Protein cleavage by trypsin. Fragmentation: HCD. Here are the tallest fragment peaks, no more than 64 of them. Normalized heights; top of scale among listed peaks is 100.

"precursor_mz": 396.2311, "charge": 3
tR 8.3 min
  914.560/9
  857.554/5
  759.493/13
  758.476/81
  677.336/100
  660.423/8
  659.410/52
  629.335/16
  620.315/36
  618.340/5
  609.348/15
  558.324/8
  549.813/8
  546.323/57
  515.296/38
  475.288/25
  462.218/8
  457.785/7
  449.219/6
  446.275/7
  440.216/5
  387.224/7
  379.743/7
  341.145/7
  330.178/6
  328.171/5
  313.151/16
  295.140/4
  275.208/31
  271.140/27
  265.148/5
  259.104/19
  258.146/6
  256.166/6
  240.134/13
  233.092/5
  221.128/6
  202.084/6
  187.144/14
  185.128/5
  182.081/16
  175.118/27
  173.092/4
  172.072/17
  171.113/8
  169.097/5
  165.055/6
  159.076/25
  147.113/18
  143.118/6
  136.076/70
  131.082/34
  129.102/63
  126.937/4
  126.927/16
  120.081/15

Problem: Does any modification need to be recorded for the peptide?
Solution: No, nothing to report.

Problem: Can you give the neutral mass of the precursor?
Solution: The calculation (m/z − 1.00728) × 3 returns 1185.671 Da.

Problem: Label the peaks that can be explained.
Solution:
147.113	y1
275.208	y2
475.288	y4
546.323	y5
659.410	y6
758.476	y7
379.743	y7²⁺
857.554	y8
914.560	y9
457.785	y9²⁺
558.324	y11²⁺
159.076	b2
129.102	y1-H2O
387.224	y3-NH3
265.148	y5-NH3²⁺
549.813	y11-NH3²⁺
131.082	a2
256.166	int GVV
259.104	int SNG
271.140	int NGV

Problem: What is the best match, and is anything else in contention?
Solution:
* ASNGVVLAAEKK (confidence 99%)

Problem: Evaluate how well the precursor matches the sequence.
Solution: The theoretical value, m/z 396.2312, yields a relative error of -0.2 ppm.

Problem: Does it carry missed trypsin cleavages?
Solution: Missed after K11; count 1.

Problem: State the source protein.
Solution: Proteasome subunit alpha type (PSMA2, A0A2B4SWD0), residues 39 to 50.

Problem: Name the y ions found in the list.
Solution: y1, y2, y4, y5, y6, y7, y8, y9 and y11.